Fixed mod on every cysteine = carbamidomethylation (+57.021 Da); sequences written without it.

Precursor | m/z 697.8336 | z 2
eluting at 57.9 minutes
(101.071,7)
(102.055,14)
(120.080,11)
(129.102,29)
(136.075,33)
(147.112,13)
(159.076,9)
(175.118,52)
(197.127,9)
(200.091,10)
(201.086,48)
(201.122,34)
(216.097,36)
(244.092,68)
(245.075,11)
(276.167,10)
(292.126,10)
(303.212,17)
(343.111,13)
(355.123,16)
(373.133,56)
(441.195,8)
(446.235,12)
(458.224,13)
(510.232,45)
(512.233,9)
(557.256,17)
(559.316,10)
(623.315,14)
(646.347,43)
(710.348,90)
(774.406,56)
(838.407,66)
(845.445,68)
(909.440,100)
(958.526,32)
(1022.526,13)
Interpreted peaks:
175.118 → y1 +R
276.167 → y2 +T
510.232 → y4 +SM(ox)
623.315 → y5 +I
710.348 → y6 +S
838.407 → y7 +Q
909.440 → y8 +A
1022.526 → y9 +L
244.092 → b3 +GDA
373.133 → b4 +E
557.256 → b6 +LA
446.235 → y4-64
559.316 → y5-64
646.347 → y6-64
774.406 → y7-64
845.445 → y8-64
958.526 → y9-64
355.123 → b4-18
216.097 → a3
201.086 → int(AE)
201.122 → int(SI)
101.071 → imm. Q
102.055 → imm. E
Candidate: GDAELAQSISM(ox)TR
Probability correct: 99%
Monoisotopic mass: 1393.6507 Da
Error: +1.4 ppm
Order not shown by the fragments: G1-A3, S10-M11

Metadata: The digestion used trypsin. Note that the instrument was Q Exactive HF.